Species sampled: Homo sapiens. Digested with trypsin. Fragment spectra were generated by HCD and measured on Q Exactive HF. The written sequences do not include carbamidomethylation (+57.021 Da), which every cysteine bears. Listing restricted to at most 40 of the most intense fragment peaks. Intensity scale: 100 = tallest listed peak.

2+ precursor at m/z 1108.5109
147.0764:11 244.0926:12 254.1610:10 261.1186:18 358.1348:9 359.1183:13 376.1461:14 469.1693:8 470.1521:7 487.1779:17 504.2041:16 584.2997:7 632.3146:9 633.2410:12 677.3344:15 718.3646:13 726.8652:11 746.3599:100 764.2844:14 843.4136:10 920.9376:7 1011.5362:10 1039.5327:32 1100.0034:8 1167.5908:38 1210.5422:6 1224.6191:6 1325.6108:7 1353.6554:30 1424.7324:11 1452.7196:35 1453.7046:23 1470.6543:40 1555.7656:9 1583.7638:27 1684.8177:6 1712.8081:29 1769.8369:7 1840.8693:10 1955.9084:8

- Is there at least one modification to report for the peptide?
  No, nothing to report.

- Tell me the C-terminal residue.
  It is glutamine (Q).

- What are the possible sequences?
  RPQYSNPPVQGEVMEGADNQ
Chance of being right: 0.99

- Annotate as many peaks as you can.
  746.3599 b6
1470.6543 y14
1167.5908 b10
1452.7196 b13
1039.5327 b9
1353.6554 b12
1712.8081 b15
1583.7638 b14
261.1186 y2
487.1779 y5-NH3
504.2041 y5
677.3344 b12++
764.2844 y7
376.1461 y3
718.3646 a6
359.1183 y3-NH3
244.0926 y2-NH3
147.0764 y1
726.8652 b13++
1424.7324 a13
1011.5362 a9
254.1610 b2
843.4136 b7
1840.8693 b17
1555.7656 a14
358.1348 y3-H2O
632.3146 b5
1955.9084 b18
1769.8369 b16
584.2997 b10++
920.9376 b17++
1684.8177 a15
1224.6191 b11

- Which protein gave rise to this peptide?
  Y-box-binding protein 1 (YBX1, P67809), residues 205 to 224.